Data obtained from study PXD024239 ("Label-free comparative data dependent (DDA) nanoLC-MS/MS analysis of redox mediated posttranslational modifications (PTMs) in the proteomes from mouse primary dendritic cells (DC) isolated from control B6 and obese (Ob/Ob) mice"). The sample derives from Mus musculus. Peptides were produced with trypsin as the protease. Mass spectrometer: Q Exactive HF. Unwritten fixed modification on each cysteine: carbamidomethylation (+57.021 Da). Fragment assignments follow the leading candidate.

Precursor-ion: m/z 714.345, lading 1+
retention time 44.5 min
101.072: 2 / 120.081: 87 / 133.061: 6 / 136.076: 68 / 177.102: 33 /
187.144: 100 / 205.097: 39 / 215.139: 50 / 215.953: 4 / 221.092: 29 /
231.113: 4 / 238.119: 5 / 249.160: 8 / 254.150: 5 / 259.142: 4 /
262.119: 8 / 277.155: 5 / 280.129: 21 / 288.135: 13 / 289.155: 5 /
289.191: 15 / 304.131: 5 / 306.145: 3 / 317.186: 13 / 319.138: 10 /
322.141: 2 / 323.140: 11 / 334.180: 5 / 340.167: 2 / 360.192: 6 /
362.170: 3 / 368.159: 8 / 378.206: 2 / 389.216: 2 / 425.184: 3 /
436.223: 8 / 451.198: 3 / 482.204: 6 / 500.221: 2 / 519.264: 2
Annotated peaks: 120.081 [immonium F], 133.061 [y2], 136.076 [immonium Y], 177.102 [GF-CO internal], 187.144 [a2], 205.097 [GF internal], 215.139 [b2], 221.092 [YG internal], 249.160 [LY-CO internal], 262.119 [y3-H2O], 277.155 [LY internal], 280.129 [y3], 319.138 [y4-H2O], 368.159 [YGF internal], 378.206 [b3], 425.184 [YGFG internal]
Ranking:
* TLYGFGG: 0.98
Mods: none | Matched intensity: 78% | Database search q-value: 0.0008 | Measured neutral mass: 713.338 Da